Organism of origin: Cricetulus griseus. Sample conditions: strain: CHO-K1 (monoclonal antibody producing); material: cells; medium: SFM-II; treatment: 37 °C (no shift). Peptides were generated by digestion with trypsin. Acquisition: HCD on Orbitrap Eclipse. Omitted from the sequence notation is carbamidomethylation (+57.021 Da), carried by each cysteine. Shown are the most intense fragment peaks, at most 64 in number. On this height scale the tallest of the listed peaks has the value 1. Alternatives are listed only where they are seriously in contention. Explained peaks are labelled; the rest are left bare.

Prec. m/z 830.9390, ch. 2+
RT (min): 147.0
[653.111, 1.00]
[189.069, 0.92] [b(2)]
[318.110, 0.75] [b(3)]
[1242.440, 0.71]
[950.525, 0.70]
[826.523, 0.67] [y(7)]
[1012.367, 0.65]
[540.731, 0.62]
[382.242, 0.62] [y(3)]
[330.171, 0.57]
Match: GMEFEGAIIALFHLL
P(correct): 85%
Close rivals: none in contention
PTMs: none | Chemical formula: C79H121N17O20S | Calculated monoisotopic mass: 1659.8695 Da | Mass error: -3.6 ppm | Share of listed intensity explained: 41% | Bond coverage: 4 of 14 | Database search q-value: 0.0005 | Precursor neutral mass: 1659.863 Da | Order taken from the database: G1-M2, F4-I8, I9-F12, H13-L15